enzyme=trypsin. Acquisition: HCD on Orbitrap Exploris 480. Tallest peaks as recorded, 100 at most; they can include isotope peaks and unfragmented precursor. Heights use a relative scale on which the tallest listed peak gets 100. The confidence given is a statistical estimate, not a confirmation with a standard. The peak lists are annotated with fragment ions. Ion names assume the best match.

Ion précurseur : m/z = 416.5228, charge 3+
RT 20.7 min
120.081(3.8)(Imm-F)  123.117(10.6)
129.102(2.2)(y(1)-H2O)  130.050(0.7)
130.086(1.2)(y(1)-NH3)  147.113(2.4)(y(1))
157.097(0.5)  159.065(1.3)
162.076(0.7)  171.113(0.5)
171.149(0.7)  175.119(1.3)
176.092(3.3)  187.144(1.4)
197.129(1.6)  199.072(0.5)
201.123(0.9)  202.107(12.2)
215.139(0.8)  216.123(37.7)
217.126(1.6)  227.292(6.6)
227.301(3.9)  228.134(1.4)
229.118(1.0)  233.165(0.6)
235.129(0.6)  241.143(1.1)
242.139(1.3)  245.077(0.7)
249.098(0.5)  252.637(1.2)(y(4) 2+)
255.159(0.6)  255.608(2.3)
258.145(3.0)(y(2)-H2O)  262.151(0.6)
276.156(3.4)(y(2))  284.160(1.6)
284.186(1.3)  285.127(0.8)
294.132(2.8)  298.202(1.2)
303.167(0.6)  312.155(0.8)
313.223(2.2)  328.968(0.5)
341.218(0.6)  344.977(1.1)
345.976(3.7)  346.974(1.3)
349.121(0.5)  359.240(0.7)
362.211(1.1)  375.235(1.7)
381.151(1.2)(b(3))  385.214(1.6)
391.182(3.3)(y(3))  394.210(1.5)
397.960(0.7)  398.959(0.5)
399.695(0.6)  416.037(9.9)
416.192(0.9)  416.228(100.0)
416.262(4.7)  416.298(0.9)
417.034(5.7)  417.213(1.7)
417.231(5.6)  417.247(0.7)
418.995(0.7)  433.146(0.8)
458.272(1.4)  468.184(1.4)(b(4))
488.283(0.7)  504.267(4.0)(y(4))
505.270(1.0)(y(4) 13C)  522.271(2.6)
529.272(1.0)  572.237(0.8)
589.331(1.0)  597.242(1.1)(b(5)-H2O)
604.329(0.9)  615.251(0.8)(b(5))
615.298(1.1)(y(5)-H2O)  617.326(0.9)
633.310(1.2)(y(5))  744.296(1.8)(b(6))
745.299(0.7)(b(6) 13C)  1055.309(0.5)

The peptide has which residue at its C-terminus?
Lysine, K.

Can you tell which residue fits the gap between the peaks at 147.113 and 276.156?
Delta = 129.043; match: glutamate (E) (residue mass 129.043).

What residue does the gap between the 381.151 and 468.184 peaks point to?
The match is serine (S): gap 87.033, residue mass 87.032.

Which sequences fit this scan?
DQHSFELDEK
P(correct): 0.99
Not ruled out: n/a